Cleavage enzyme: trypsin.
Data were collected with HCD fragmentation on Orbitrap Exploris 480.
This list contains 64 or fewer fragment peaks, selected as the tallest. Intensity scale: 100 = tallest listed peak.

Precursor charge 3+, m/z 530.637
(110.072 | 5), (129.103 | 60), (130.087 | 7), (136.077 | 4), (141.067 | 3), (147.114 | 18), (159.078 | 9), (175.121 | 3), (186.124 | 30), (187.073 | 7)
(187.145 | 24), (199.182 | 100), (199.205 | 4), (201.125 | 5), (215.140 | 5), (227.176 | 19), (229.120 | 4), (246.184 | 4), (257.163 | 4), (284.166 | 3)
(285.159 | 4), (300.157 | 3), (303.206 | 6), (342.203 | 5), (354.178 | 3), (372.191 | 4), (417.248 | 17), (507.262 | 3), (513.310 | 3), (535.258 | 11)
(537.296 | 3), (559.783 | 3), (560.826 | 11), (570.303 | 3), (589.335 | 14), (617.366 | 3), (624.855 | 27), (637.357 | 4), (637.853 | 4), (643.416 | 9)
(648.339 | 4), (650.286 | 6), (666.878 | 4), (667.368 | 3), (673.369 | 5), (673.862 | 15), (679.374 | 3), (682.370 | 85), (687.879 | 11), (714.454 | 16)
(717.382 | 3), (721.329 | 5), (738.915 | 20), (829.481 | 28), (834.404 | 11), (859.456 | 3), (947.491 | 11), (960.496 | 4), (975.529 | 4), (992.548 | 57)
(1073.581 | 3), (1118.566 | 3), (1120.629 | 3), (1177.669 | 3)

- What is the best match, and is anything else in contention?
  LIDAGKYDAIINGVK
Confidence: 0.99

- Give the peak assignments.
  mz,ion
129.103,y1-H2O
130.087,y1-NH3
136.077,immonium Y
147.114,y1
159.078,internal DA-CO
186.124,internal GK
187.073,internal DA
199.182,a2
201.125,internal ID-CO
227.176,b2
229.120,internal ID
246.184,y2
257.163,internal AGK
285.159,internal ING
300.157,internal IDA
303.206,y3
342.203,b3
372.191,internal DAGK
417.248,y4
513.310,y5-NH3
560.826,y10++
589.335,y11++
624.855,y12++
643.416,y6
673.369,y13-H2O++
673.862,y13-NH3++
682.370,y13++
714.454,y7
738.915,y14++
829.481,y8
947.491,b9
975.529,y9-NH3
992.548,y9
1120.629,y10
1177.669,y11